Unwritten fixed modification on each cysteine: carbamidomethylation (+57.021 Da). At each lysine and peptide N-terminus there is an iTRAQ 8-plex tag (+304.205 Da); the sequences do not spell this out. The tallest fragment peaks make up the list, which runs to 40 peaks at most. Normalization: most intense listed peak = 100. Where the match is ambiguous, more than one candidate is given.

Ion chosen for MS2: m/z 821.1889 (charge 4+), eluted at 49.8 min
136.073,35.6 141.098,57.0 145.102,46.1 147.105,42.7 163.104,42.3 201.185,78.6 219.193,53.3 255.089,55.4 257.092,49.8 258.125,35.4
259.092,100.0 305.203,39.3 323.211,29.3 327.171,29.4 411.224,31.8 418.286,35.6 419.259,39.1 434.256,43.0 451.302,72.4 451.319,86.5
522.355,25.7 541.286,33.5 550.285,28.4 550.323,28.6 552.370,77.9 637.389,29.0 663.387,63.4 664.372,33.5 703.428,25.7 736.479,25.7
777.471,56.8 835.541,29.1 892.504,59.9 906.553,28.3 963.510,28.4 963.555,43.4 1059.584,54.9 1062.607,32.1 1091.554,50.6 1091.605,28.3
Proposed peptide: NMITGAAQMDGAILVVSGADGPMPQTK
Est. probability: 90%
PTMs: only the fixed ones | Molecular formula: C126[13C]14H237N37[15N]2O44S3 | Explained intensity: 30% | Bond coverage: 10 of 26 | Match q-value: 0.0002 | Order not fixed by the main ion series: T4-A6, M9-D20, G21-M23, P24-Q25
Labelled peaks: 327.171 int. PQT, 419.259 b1, 451.319 y1, 550.285 b2, 552.370 y2, 663.387 b3, 777.471 y4, 892.504 b6, 963.510 b7, 1062.607 y7, 1091.605 b8

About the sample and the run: Organism of origin: Arachis hypogaea. Conditions of this sample: run type: fraction series; material: shell; extract: high-pH reversed-phase peptide fraction; itraq channels: mixed treatment conditions. The enzyme used for digestion was trypsin. The data come from TripleTOF 5600.